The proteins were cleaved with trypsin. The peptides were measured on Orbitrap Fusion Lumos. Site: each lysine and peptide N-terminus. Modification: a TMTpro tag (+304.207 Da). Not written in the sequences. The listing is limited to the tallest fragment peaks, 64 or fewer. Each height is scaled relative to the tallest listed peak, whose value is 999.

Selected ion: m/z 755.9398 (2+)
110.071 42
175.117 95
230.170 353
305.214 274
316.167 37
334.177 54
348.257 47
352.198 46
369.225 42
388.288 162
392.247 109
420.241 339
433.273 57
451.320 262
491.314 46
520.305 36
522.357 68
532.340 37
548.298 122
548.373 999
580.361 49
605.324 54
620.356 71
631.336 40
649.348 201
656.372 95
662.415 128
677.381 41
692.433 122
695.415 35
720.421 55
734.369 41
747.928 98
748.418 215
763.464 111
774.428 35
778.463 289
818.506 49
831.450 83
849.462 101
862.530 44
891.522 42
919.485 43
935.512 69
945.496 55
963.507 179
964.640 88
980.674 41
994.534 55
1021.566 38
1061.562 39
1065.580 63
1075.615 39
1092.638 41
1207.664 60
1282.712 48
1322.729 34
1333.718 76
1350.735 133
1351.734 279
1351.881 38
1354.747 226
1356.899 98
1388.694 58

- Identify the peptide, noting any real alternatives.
  DQTVTNPK (99%)

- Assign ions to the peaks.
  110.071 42 unassigned
175.117 95 unassigned
230.170 353 unassigned
305.214 274 intact tag
316.167 37 unassigned
334.177 54 unassigned
348.257 47 unassigned
352.198 46 unassigned
369.225 42 unassigned
388.288 162 unassigned
392.247 109 a1
420.241 339 b1
433.273 57 unassigned
451.320 262 y1
491.314 46 unassigned
520.305 36 a2
522.357 68 unassigned
532.340 37 unassigned
548.298 122 b2
548.373 999 y2
580.361 49 unassigned
605.324 54 unassigned
620.356 71 unassigned
631.336 40 b3-H2O
649.348 201 b3
656.372 95 unassigned
662.415 128 y3
677.381 41 unassigned
692.433 122 unassigned
695.415 35 unassigned
720.421 55 a4
734.369 41 unassigned
747.928 98 unassigned
748.418 215 b4
763.464 111 y4
774.428 35 unassigned
778.463 289 unassigned
818.506 49 unassigned
831.450 83 b5-H2O
849.462 101 b5
862.530 44 y5
891.522 42 unassigned
919.485 43 unassigned
935.512 69 a6
945.496 55 b6-H2O
963.507 179 b6
964.640 88 unassigned
980.674 41 unassigned
994.534 55 unassigned
1021.566 38 unassigned
1061.562 39 unassigned
1065.580 63 unassigned
1075.615 39 unassigned
1092.638 41 unassigned
1207.664 60 unassigned
1282.712 48 unassigned
1322.729 34 unassigned
1333.718 76 unassigned
1350.735 133 unassigned
1351.734 279 unassigned
1351.881 38 unassigned
1354.747 226 unassigned
1356.899 98 unassigned
1388.694 58 unassigned

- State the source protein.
  Neurobeachin like 1 (Nbeal1, E9PYP2), residues 2371 to 2378.

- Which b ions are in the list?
  b1, b2, b3, b4, b5 and b6.

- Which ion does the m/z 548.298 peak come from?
  The peak at m/z 548.298 is assigned to b2, which represents the first 2 residues (DQ), charge 1+.

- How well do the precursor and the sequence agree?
  m/z (calc) = 755.9397; error = +0.2 ppm.